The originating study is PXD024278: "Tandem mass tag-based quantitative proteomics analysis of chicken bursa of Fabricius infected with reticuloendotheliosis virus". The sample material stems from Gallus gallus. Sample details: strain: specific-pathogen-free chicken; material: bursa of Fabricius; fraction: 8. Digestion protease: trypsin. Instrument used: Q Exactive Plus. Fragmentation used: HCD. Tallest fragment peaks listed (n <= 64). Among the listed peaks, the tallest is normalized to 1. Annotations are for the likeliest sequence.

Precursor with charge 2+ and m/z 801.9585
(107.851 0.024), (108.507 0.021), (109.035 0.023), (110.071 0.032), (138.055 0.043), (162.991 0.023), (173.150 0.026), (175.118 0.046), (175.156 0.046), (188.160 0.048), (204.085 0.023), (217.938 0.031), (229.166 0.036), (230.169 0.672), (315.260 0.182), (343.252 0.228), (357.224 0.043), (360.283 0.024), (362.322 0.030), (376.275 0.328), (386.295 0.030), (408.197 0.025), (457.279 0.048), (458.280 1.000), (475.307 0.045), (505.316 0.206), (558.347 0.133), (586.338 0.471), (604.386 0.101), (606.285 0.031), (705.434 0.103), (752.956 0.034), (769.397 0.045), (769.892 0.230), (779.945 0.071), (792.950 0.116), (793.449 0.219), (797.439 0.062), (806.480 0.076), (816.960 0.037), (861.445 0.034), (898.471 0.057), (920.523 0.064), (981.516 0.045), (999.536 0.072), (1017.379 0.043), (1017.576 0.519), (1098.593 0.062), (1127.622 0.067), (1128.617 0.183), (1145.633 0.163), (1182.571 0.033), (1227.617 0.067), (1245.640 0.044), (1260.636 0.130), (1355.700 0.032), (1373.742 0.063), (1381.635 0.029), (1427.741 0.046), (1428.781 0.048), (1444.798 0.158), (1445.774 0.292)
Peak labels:
m/z 230.169: intact tag
m/z 315.260: a1
m/z 343.252: b1
m/z 376.275: y1
m/z 458.280: b2
m/z 505.316: y2
m/z 558.347: a3
m/z 586.338: b3
m/z 604.386: y3
m/z 705.434: y4
m/z 792.950: precursor-H2O²⁺
m/z 793.449: precursor-NH3²⁺
m/z 797.439: b5
m/z 806.480: y5
m/z 920.523: y6
m/z 981.516: b7-H2O
m/z 999.536: b7
m/z 1017.576: y7
m/z 1098.593: b8
m/z 1127.622: y8-H2O
m/z 1128.617: y8-NH3
m/z 1145.633: y8
Candidate: (tmt)-LDQPNTTVEK(tmt) (confidence 99%)
Elemental formula: C64[13C]8H121N15[15N]2O23; Mass error: -0.4 ppm; Backbone bonds with an ion: 9 of 9; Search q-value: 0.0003; Taxon: Gallus gallus; Observed mass: 1601.902 Da; Order not shown by the fragments: none